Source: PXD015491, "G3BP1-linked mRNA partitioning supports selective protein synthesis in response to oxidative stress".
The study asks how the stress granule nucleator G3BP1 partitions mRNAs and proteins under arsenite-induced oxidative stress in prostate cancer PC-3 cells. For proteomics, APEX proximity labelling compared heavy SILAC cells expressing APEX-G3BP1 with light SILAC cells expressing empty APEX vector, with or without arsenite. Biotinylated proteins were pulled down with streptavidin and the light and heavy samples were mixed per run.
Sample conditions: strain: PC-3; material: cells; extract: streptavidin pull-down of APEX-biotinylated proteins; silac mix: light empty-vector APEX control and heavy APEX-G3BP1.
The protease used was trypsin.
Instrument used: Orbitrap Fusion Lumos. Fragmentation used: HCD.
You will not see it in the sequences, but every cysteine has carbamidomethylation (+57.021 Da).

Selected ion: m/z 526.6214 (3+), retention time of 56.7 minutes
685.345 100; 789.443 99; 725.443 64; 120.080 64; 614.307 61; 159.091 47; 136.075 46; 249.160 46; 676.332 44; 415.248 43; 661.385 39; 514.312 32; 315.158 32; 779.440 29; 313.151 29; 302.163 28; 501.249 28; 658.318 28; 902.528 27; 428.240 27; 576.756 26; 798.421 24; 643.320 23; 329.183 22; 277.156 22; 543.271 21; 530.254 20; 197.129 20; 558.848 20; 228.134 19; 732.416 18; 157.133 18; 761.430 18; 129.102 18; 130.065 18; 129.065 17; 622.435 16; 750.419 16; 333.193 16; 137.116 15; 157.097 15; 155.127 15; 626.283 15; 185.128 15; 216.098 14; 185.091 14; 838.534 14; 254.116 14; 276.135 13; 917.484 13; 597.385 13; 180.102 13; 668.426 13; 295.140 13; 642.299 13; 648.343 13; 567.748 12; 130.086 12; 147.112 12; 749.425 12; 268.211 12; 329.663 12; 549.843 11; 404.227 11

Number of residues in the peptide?
14 residues.

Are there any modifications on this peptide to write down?
Yes, list oxidation on M13 and a heavy SILAC label on K14.

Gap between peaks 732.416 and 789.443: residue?
The gap amounts to 57.027; the matching residue is glycine (G) at residue mass 57.021.

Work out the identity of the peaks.
120.080 = immonium F, 136.075 = immonium Y, 137.116 = y1-H2O, 155.127 = y1, 249.160 = a2, 276.135 = GAF internal, 277.156 = b2, 295.140 = PSQ-H2O internal, 302.163 = y2, 313.151 = PSQ internal, 329.183 = SQI internal, 415.248 = y3, 514.312 = y4, 597.385 = y5-CH4SO, 658.318 = b6-H2O, 661.385 = y5, 668.426 = y6-CH4SO, 676.332 = b6, 725.443 = y7-CH4SO, 732.416 = y6, 789.443 = y7, 838.534 = y8-CH4SO, 902.528 = y8, 917.484 = b9

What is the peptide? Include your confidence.
LYSPSQIGAFVLM[Oxidation]K[Label:13C(6)15N(2)]
Match probability: 99%
Alternatives: none found

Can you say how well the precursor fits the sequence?
m/z (calc) = 526.6211; error = +0.6 ppm.

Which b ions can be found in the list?
b2, b6 and b9.

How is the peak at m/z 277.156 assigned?
That peak, m/z 277.156, is b2: the first 2 residues (LY), charge 1+.

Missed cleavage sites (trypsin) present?
Zero.